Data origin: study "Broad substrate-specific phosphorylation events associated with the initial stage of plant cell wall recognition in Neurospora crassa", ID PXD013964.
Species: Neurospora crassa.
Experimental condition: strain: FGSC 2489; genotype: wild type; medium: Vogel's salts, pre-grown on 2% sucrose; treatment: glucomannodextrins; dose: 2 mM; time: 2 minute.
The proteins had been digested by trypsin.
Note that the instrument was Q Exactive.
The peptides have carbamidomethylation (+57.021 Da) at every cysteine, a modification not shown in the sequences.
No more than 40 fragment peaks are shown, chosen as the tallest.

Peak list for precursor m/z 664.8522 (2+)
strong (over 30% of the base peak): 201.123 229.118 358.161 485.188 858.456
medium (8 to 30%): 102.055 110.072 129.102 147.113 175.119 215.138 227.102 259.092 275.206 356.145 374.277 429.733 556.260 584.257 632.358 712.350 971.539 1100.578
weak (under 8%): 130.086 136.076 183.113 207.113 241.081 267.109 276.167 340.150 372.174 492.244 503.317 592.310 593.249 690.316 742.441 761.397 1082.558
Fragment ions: y1 = 147.11 | y2 = 275.21 | y3 = 374.28 | y4 = 503.32 | y5 = 632.36 | y6 = 761.40 | y7 = 858.46 | y7^2 = 429.73 | y8 = 971.54 | y9 = 1100.58 | b2 = 229.12 | b3 = 358.16 | y1-H2O = 129.10 | y1-NH3 = 130.09 | y9-H2O = 1082.56 | b3-H2O = 340.15 | a2 = 201.12 | PE internal = 227.10 | EE-H2O internal = 241.08 | EE internal = 259.09 | PEE internal = 356.15 | EEL internal = 372.17 | PEEE internal = 485.19 | PEEEV internal = 584.26 | PEEEVK internal = 712.35 | imm E = 102.06
Matches:
1. VEELPEEEVKK (prob. 99%)
Chemical formula: C58H97N13O22 | Calculated monoisotopic mass: 1327.6871 Da | Share of listed intensity explained: 86% | Bond coverage: 9 of 10 | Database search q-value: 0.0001 | From protein: Nascent polypeptide-associated complex subunit alpha (npc-1, Q7SI17) | Location: 6-16 | Neutral mass: 1327.690 Da